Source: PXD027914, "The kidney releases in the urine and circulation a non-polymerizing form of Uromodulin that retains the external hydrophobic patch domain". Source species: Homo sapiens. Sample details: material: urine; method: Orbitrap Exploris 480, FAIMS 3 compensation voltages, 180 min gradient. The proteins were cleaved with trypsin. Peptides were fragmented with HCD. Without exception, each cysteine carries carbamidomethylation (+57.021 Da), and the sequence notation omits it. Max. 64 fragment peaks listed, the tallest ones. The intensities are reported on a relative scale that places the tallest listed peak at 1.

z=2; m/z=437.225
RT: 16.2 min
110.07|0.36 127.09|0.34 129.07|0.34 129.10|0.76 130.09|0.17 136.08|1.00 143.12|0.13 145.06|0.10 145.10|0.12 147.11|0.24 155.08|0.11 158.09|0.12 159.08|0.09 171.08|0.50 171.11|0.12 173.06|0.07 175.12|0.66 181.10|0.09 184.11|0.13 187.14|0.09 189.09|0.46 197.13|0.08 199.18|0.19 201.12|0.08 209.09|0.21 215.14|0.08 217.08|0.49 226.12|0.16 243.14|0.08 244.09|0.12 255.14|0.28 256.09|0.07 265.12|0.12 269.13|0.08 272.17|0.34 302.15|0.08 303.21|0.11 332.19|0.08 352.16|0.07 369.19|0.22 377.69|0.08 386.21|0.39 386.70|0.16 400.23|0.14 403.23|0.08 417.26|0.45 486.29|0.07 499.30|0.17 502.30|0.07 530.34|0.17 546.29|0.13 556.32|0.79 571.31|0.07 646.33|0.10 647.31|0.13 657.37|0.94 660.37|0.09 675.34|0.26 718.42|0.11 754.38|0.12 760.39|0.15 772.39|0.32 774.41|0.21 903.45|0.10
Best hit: TDTGINPR
Confidence: 99%
Molecular formula: C35H60N12O14
Theoretical neutral mass: 872.4352 Da
Share of listed intensity explained: 39%
Backbone bonds with an ion: 7 of 7
Protein's organism: Homo sapiens
Peptide ends: one end was not made by the enzyme
Order not fixed by the main ion series: none
Annotated peaks: {"158.09": "y1-NH3", "175.12": "y1", "189.09": "a2", "217.08": "b2", "255.14": "y2-NH3", "272.17": "y2", "369.19": "y3-NH3", "377.69": "y7-H2O++", "386.21": "y3", "386.70": "y7++", "499.30": "y4", "556.32": "y5", "657.37": "y6", "754.38": "y7-H2O", "772.39": "y7"}